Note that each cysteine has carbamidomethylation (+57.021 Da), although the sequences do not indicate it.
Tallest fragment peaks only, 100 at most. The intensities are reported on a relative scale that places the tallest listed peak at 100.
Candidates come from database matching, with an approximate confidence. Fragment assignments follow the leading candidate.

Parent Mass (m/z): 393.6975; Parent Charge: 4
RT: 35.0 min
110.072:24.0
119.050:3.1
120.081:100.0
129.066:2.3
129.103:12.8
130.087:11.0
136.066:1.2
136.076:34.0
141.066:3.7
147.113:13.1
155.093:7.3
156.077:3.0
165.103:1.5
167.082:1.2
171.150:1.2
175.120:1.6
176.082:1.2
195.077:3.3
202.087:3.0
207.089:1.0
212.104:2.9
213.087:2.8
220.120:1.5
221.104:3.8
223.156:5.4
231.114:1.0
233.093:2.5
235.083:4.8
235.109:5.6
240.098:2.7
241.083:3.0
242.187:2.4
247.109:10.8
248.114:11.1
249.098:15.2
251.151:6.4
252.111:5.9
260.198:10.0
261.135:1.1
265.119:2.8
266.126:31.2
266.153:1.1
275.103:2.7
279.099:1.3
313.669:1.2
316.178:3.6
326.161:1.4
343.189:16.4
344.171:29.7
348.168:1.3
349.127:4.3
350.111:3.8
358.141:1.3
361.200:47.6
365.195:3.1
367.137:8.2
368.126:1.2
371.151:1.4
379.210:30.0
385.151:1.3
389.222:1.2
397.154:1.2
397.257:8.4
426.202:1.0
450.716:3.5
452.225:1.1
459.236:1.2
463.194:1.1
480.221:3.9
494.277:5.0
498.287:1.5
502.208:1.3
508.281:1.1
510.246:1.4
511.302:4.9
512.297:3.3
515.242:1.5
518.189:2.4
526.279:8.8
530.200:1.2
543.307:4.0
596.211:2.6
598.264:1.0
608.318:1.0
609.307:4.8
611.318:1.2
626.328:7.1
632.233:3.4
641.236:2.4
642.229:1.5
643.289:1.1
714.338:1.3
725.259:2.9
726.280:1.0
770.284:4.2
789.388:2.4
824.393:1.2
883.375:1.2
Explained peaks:
y1	147.11
y2	260.20
y3	397.26
y4	511.30
y5	626.33
y5^2+	313.67
y6	789.39
b2	266.13
b3	379.21
b4	526.28
y1-18	129.10
y1-17	130.09
y2-18	242.19
y4-17	494.28
y5-18	608.32
y5-17	609.31
y7-18^2+	450.72
y8-17^2+	515.24
b2-18	248.11
b2-17	249.10
b3-18	361.20
a4	498.29
internal HI-28	223.16
internal HI	251.15
internal NH	252.11
internal YD	279.10
internal NHI	365.20
internal DNH	367.14
internal QLF	389.22
internal DNHI	480.22
internal YDNH	530.20
Imm-H	110.07
Imm-F	120.08
Imm-Y	136.08
Peptide matches:
1) HQLFQEYDNHIK 99%
PTMs: none; Elemental formula: C71H102N20O21; Share of listed intensity explained: 69%; Bond coverage: 9 of 11; From protein: NF-kappa-B essential modulator (IKBKG, Q9Y6K9); Position in protein: 235-246; Precursor neutral mass: 1570.761 Da; Residues the ladder does not order: H1-Q2, Q5-E6

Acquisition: The sample is from Homo sapiens. Fragmentation was carried out by HCD.